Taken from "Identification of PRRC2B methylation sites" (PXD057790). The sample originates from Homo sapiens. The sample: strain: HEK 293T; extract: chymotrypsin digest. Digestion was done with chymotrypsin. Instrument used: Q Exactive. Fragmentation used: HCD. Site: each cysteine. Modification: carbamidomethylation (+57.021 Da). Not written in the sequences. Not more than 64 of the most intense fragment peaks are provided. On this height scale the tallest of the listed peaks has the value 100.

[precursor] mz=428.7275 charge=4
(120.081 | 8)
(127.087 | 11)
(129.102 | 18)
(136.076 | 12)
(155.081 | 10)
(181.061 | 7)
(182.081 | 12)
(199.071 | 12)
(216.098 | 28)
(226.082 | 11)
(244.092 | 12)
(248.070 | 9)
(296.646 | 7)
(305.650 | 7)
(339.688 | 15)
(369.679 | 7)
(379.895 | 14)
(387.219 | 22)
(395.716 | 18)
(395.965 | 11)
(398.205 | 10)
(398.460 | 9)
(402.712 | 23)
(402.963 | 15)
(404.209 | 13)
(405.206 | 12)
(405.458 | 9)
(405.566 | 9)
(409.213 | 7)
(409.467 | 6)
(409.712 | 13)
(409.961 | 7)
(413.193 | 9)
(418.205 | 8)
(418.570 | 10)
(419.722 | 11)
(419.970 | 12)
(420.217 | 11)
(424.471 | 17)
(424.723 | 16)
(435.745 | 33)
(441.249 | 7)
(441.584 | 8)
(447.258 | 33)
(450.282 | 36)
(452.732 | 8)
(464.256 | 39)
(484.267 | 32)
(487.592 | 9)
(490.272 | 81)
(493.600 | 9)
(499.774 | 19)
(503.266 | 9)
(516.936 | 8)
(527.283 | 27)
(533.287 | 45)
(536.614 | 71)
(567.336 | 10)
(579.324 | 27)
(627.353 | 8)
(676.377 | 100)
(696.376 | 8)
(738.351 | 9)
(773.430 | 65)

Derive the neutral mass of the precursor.
Mass (neutral) 1710.881 Da, computed as (m/z − 1.00728) × 4.

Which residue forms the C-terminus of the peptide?
Phenylalanine (F)

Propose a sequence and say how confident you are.
NEEGRKAGPPPEKRF
Posterior probability: 0.99

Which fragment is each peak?
120.081 = immonium F; 127.087 = GP-CO internal; 155.081 = GP internal; 216.098 = a2; 226.082 = b2-H2O; 244.092 = b2; 387.219 = y6++; 413.193 = b8-NH3++; 424.471 = p-NH3++++; 424.723 = p-NH3++++ M+1; 435.745 = y7++; 447.258 = y12+++; 450.282 = y3; 464.256 = y8++; 490.272 = y13+++; 499.774 = y9++; 533.287 = y14+++; 579.324 = y4; 676.377 = y5; 773.430 = y6

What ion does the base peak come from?
The ion y5 gives the peak at m/z 676.377; it corresponds to the last 5 residues (PEKRF), charge 1+.

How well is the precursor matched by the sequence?
The expected m/z is 428.7273, making the error +0.4 ppm.

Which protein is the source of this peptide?
Heterogeneous nuclear ribonucleoprotein U-like protein 1 (HNRNPUL1, Q9BUJ2), residues 595 to 609.